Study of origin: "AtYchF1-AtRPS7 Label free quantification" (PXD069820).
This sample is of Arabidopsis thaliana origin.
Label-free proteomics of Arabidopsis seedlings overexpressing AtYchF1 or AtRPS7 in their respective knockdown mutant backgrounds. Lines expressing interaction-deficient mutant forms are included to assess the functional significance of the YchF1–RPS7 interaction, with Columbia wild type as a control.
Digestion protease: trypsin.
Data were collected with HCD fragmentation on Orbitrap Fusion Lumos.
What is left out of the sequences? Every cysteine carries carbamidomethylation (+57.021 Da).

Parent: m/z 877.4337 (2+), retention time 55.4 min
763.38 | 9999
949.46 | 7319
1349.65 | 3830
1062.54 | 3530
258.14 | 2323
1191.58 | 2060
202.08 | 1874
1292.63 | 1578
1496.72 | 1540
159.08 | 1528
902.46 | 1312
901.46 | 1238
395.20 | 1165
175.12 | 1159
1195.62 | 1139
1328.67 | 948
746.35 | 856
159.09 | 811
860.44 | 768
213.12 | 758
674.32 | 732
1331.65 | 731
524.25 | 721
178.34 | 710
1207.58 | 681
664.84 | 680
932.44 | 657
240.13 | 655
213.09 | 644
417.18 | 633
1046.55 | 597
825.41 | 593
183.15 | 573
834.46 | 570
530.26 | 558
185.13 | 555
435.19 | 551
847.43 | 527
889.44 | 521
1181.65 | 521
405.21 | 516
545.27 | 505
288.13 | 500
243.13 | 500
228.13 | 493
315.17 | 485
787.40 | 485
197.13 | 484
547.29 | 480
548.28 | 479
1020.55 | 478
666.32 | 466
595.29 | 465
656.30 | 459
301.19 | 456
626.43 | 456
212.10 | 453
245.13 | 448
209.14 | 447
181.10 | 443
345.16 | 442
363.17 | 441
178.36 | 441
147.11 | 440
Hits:
1. SAVFGTEIWPAAEYGR, probability 0.99
Formula: C81H116N20O24
Theoretical neutral mass: 1752.8471 Da
Precursor error: +3.3 ppm
Bond coverage: 13 of 15
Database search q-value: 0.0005
Measured neutral mass: 1752.853 Da
Specificity: one end was not made by the enzyme
Residues the ladder does not order: S1-A2, Y14-G15
Annotation:
763.38 | 9999 y7+
949.46 | 7319 y8+
1349.65 | 3830 y12+
1062.54 | 3530 y9+
258.14 | 2323 b3+
1191.58 | 2060 y10+
202.08 | 1874 unassigned
1292.63 | 1578 y11+
1496.72 | 1540 y13+
159.08 | 1528 b2+
902.46 | 1312 unassigned
901.46 | 1238 unassigned
395.20 | 1165 y3+
175.12 | 1159 y1+
1195.62 | 1139 unassigned
1328.67 | 948 unassigned
746.35 | 856 y7-NH3+
159.09 | 811 immonium W
860.44 | 768 unassigned
213.12 | 758 unassigned
674.32 | 732 b7-H2O+
1331.65 | 731 y12-H2O+
524.25 | 721 y4+
178.34 | 710 unassigned
1207.58 | 681 unassigned
664.84 | 680 unassigned
932.44 | 657 unassigned
240.13 | 655 b3-H2O+
213.09 | 644 unassigned
417.18 | 633 unassigned
1046.55 | 597 unassigned
825.41 | 593 unassigned
183.15 | 573 unassigned
834.46 | 570 unassigned
530.26 | 558 TEIW internal
185.13 | 555 unassigned
435.19 | 551 FGTE internal
847.43 | 527 unassigned
889.44 | 521 unassigned
1181.65 | 521 unassigned
405.21 | 516 b4+
545.27 | 505 b6-H2O+
288.13 | 500 unassigned
243.13 | 500 EI internal
228.13 | 493 unassigned
315.17 | 485 unassigned
787.40 | 485 b8-H2O+
197.13 | 484 unassigned
547.29 | 480 unassigned
548.28 | 479 unassigned
1020.55 | 478 unassigned
666.32 | 466 y6+
595.29 | 465 y5+
656.30 | 459 unassigned
301.19 | 456 unassigned
626.43 | 456 unassigned
212.10 | 453 unassigned
245.13 | 448 unassigned
209.14 | 447 unassigned
181.10 | 443 unassigned
345.16 | 442 unassigned
363.17 | 441 unassigned
178.36 | 441 unassigned
147.11 | 440 unassigned